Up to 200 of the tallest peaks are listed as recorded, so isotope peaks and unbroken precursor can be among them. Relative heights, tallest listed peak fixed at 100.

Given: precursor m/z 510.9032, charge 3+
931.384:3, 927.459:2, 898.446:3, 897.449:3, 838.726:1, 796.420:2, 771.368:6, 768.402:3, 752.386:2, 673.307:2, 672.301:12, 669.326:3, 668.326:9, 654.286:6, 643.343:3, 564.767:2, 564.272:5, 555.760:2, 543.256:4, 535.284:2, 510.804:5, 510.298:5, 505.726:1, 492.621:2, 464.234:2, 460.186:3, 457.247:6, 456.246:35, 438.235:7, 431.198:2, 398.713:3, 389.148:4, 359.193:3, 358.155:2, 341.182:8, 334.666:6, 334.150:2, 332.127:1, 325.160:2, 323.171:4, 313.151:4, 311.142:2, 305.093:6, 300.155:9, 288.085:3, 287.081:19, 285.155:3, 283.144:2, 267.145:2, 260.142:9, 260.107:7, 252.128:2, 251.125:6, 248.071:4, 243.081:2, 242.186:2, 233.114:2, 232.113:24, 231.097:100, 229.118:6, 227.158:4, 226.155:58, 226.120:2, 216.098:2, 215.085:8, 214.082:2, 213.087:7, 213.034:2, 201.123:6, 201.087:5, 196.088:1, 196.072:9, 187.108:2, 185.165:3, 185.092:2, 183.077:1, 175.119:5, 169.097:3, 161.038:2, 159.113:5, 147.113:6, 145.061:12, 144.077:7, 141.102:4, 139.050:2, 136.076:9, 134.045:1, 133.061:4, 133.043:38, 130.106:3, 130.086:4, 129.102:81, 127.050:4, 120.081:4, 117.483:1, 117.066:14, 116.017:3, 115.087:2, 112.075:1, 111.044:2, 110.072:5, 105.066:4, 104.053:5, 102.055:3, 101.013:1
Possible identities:
- GSC(cam)VEAMKPDPKPD (confident)
Modified residues: carbamidomethylation on C3 | Elemental formula: C63H103N17O23S2 | Precursor error: +1.5 ppm | Intensity explained: 44% | Precursor neutral mass: 1529.688 Da
Peak assignments: 231.097 [y2 +PD] | 359.193 [y3 +K] | 456.246 [y4 +P] | 668.326 [y6 +PD] | 334.666 [y6++] | 796.420 [y7 +K] | 398.713 [y7++] | 927.459 [y8 +M] | 464.234 [y8++] | 564.272 [y10++ +EA] | 145.061 [b2 +GS] | 305.093 [b3 +C(cam)] | 213.087 [y2-H2O] | 341.182 [y3-H2O] | 438.235 [y4-H2O] | 555.760 [y10-NH3++] | 127.050 [b2-H2O] | 287.081 [b3-H2O] | 117.066 [a2] | 300.155 [internal VEA] | 332.127 [internal EAM] | 389.148 [internal C(cam)VE] | 431.198 [internal VEAM] | 460.186 [internal C(cam)VEA] | 535.284 [internal PDPKP] | 102.055 [Imm-E] | 104.053 [Imm-M] | 133.043 [Imm-C(cam)] | 134.045 [Imm-C(cam) M+1] | 288.085 [b3-H2O M+1] | 457.247 [y4 M+1] | 669.326 [y6 M+1]

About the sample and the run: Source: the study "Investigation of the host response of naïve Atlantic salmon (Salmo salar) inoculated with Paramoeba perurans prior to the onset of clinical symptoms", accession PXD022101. The material is from Salmo salar. Experimental condition: material: blood serum. Proteolysis was carried out with trypsin. Instrument: Q Exactive, HCD.